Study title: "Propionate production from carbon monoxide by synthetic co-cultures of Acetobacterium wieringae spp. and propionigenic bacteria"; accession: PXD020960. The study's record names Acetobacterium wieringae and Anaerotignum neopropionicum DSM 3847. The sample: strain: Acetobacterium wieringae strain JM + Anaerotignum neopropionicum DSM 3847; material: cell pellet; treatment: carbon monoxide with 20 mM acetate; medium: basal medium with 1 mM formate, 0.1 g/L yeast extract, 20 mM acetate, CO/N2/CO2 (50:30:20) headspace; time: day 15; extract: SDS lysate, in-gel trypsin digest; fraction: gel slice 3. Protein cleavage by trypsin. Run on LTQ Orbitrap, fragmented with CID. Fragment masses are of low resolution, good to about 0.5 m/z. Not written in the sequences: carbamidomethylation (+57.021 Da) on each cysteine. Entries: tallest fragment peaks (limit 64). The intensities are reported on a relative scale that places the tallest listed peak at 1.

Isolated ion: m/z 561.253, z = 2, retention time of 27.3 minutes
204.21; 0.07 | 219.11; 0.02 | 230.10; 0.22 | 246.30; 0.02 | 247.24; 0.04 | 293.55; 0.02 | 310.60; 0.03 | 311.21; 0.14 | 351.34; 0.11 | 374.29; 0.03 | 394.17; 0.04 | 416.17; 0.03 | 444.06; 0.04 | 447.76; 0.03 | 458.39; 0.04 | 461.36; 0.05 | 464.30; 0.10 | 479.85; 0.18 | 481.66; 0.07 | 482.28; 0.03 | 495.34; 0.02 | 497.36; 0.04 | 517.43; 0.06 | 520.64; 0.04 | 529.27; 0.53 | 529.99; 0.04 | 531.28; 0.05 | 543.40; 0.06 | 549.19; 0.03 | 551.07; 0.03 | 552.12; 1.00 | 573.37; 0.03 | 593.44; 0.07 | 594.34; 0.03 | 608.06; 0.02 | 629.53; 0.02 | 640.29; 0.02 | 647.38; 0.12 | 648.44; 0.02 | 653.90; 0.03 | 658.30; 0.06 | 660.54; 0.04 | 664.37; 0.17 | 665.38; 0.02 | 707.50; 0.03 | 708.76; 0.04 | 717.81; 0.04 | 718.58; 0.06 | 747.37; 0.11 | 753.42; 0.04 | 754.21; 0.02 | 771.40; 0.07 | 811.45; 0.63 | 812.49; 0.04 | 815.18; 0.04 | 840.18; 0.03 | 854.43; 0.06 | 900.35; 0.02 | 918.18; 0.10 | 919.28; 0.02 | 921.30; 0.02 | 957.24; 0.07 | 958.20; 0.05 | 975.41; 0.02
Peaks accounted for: 204.21 -> y2 +GK, 351.34 -> y3 +F, 464.30 -> y4 +L, 593.44 -> y5 +E, 664.37 -> y6 +A, 811.45 -> y7 +M[+15.9949], 479.85 -> y8++ +M[+15.9949], 311.21 -> b2 +YM[+15.9949], 529.27 -> b4 +M[+15.9949]A, 658.30 -> b5 +E, 771.40 -> b6 +L, 975.41 -> b8 +FG, 647.38 -> y6-NH3, 640.29 -> b5-H2O, 753.42 -> b6-H2O, 900.35 -> b7-H2O, 552.12 -> p-H2O++, 594.34 -> y5 M+1, 648.44 -> y6-NH3 M+1, 665.38 -> y6 M+1, 812.49 -> y7 M+1
Ranked matches:
- YM[+15.9949]M[+15.9949]AELFGK (prob. 99%)
Mods: oxidation on M2 and oxidation on M3 | Chemical formula: C50H76N10O15S2 | Theoretical neutral mass: 1120.4933 Da | Bond coverage: 8 of 8 | Neutral mass: 1120.491 Da